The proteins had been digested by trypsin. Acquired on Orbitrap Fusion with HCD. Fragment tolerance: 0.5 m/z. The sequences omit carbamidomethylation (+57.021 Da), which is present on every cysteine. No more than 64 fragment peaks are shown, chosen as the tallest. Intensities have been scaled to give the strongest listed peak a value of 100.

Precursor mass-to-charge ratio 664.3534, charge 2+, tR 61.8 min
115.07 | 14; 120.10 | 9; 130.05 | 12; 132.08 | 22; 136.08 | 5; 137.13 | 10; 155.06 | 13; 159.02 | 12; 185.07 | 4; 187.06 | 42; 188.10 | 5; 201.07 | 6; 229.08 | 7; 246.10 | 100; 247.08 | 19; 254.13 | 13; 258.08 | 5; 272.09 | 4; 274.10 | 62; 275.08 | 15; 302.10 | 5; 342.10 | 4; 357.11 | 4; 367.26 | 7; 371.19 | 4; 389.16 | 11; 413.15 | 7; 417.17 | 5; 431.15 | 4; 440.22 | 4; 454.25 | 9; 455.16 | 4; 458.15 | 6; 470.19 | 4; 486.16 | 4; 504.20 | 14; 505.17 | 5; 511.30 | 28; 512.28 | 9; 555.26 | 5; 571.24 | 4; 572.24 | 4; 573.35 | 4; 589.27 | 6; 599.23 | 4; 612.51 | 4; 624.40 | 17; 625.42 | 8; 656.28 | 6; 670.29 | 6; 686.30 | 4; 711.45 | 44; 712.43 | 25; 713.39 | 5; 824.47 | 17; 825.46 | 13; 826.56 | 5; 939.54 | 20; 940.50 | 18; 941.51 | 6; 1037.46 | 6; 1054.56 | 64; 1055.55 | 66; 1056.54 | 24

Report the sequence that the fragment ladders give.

A neutral mass of 1326.692 Da follows from the precursor at m/z 664.3534 with charge 2+.

Take water plus a proton (19.018) as the start and read the y series from the C-terminus:
y 155.06: +136.04 = a gap (residues unknown)
y 254.13: +99.07 = V
y 367.26: +113.13 = L/I
y 454.25: +86.99 = S
y 511.30: +57.05 = G
y 624.40: +113.10 = L/I
y 711.45: +87.05 = S
y 824.47: +113.02 = L/I
y 939.54: +115.07 = D
y 1054.56: +115.02 = D
Step from the last y ion to MH+: 273.14 = a gap, perhaps C(+57.02) + L/I, or S + W

b ladder (N-terminus first), start = proton (1.007):
b2 274.10: +273.09 = a gap, perhaps C(+57.02) + L/I, or S + W
b3 389.16: +115.06 = D
b4 504.20: +115.04 = D

These steps get as far as (273.09 Da)DDLSLGSLV(136.04 Da), leaving the gaps open. L = Leu or Ile.

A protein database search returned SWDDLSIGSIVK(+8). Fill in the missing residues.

273.09 = SW (calculated 273.111)
136.04 = K(+8) (calculated 136.109)
Total: 1326.691 Da calculated, 1326.692 Da from the precursor.

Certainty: 0.99
Peak identities: 137.13 -> y1-H2O, 155.06 -> y1, 159.02 -> imm(W), 246.10 -> a2, 254.13 -> y2, 274.10 -> b2, 367.26 -> y3, 371.19 -> b3-H2O, 389.16 -> b3, 454.25 -> y4, 486.16 -> b4-H2O, 504.20 -> b4, 505.17 -> b4 M+1, 511.30 -> y5, 512.28 -> y5 M+1, 589.27 -> a5, 599.23 -> b5-H2O, 624.40 -> y6, 625.42 -> y6 M+1, 686.30 -> b6-H2O, 711.45 -> y7, 712.43 -> y7 M+1, 824.47 -> y8, 939.54 -> y9, 1037.46 -> y10-NH3, 1054.56 -> y10